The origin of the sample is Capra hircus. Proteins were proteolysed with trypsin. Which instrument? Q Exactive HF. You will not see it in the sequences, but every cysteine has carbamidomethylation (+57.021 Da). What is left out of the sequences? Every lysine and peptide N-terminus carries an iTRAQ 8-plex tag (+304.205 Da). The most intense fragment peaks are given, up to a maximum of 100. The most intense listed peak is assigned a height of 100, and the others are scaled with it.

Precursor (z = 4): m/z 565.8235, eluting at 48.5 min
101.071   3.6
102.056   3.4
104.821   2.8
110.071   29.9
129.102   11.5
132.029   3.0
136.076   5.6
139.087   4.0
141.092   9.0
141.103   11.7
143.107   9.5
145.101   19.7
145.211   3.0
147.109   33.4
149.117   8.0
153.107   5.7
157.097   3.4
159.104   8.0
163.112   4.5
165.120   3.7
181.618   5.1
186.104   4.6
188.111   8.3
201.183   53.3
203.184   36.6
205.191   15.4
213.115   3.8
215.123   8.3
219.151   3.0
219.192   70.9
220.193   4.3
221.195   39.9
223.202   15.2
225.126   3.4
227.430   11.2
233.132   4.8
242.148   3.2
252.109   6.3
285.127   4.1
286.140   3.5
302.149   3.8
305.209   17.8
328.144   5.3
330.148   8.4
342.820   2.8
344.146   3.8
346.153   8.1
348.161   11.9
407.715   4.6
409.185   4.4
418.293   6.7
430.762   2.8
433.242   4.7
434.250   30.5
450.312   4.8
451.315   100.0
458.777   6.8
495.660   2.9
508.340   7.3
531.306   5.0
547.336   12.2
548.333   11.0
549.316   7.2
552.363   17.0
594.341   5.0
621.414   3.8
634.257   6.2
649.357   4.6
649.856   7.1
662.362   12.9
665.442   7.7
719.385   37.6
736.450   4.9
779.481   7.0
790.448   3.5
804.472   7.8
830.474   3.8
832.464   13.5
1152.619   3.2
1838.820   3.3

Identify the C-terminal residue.
K, lysine.

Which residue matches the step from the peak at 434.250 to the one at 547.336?
The distance between the peaks is 113.086, which fits the residue mass of leucine or isoleucine (L/I), 113.084.

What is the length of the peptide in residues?
Residue count: 15.

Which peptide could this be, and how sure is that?
ELDGIIQDGVHNITK (very strong)

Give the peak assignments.
y1 +K: 451.315
y2 +T: 552.363
y3 +I: 665.442
y4 +N: 779.481
y5^2 +H: 458.777
y8^2 +DGV: 594.341
b1 +E: 434.250
b2 +L: 547.336
b3 +D: 662.362
b4 +G: 719.385
b5 +I: 832.464
y9-H2O^2: 649.357
y9-NH3^2: 649.856
a5: 804.472
internal LDG: 286.140
imm(Q): 101.071
imm(E): 102.056
imm(H): 110.071
cleaved tag: 305.209

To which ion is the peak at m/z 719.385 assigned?
Ion b4 is the peak at m/z 719.385: the first 4 residues (ELDG), charge 1+.

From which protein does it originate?
ATP-dependent RNA helicase SUPV3L1, mitochondrial (SUPV3L1, A0A452DKW9), residues 662 to 676; the same sequence is also encoded elsewhere (other genes: 3).

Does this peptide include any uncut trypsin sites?
None.